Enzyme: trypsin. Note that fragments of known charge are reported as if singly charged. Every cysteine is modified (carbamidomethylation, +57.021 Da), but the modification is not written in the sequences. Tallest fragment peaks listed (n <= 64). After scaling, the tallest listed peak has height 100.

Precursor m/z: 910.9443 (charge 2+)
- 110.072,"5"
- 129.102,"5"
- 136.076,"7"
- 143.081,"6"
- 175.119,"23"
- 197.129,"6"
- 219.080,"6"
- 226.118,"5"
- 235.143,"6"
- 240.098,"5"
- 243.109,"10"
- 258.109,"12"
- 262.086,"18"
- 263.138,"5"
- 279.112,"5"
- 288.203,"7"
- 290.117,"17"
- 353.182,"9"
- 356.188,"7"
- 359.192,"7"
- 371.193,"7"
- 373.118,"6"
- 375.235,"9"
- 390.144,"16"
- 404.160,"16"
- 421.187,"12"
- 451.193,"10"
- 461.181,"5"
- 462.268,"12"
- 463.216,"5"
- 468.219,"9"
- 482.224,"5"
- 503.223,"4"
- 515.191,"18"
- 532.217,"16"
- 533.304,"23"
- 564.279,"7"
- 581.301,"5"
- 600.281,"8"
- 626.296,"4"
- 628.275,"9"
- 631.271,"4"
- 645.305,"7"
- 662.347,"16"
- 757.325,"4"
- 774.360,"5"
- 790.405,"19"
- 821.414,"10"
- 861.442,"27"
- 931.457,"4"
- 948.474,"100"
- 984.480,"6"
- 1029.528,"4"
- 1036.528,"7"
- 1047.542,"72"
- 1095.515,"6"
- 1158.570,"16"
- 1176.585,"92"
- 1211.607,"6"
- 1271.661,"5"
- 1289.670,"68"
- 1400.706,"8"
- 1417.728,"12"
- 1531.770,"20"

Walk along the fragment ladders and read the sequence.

For precursor m/z 910.9443 and charge 2+: neutral mass 1819.874 Da.

y series read C-terminus first; origin at water plus a proton (19.018):
y1 175.119: +156.101 = R
y2 288.203: +113.084 = L/I
y3 375.235: +87.032 = S
y4 462.268: +87.033 = S
y5 533.304: +71.036 = A
y6 662.347: +129.043 = E
y7 790.405: +128.058 = Q
y8 861.442: +71.037 = A
y9 948.474: +87.032 = S
y10 1047.542: +99.068 = V
y11 1176.585: +129.043 = E
y12 1289.670: +113.085 = L/I
y13 1417.728: +128.058 = Q
y14 1531.770: +114.042 = N
MH+ - last y ion: 289.11 = a gap, not read here

From the N-terminus, the b series, with one proton (1.007) as its origin:
b2 143.081: +142.074 = possibly A + A
b3 290.117: +147.036 = M(+15.99)
b4 404.160: +114.043 = N
b5 532.217: +128.057 = Q
b6 645.305: +113.088 = L/I

Combined: <gap 142.074>M[+15.9949]NQLEVSAQEASSLR. These steps give only the mass of each gap. Mass does not tell L from I, so L stands for either.

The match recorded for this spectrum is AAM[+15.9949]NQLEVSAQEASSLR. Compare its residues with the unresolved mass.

142.074 Da is AA, whose residues add up to 142.074.
Total: 1819.873 Da calculated, 1819.874 Da from the precursor.

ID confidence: 0.99
Assigned peaks: 948.474 y9, 1176.585 y11, 1047.542 y10, 1289.670 y12, 861.442 y8, 175.119 y1, 533.304 y5, 1531.770 y14, 790.405 y7, 515.191 b5-NH3, 262.086 internal M[+15.9949]N, 290.117 b3, 532.217 b5, 662.347 y6, 404.160 b4, 1158.570 y11-H2O, 390.144 internal M[+15.9949]NQ, 1417.728 y13, 462.268 y4, 258.109 internal QE, 243.109 internal NQ, 353.182 internal QLE-H2O, 628.275 b6-NH3, 468.219 b5-CH4SO, 375.235 y3, 1400.706 y13-NH3, 371.193 internal QLE, 288.203 y2, 645.305 b6, 359.192 internal ASSL, 143.081 b2, 219.080 internal AM[+15.9949], 226.118 b3-CH4SO, 1271.661 y12-H2O, 240.098 internal QE-H2O, 461.181 internal AM[+15.9949]NQ, 581.301 b6-CH4SO, 757.325 b7-NH3, 1029.528 y10-H2O, 931.457 y9-NH3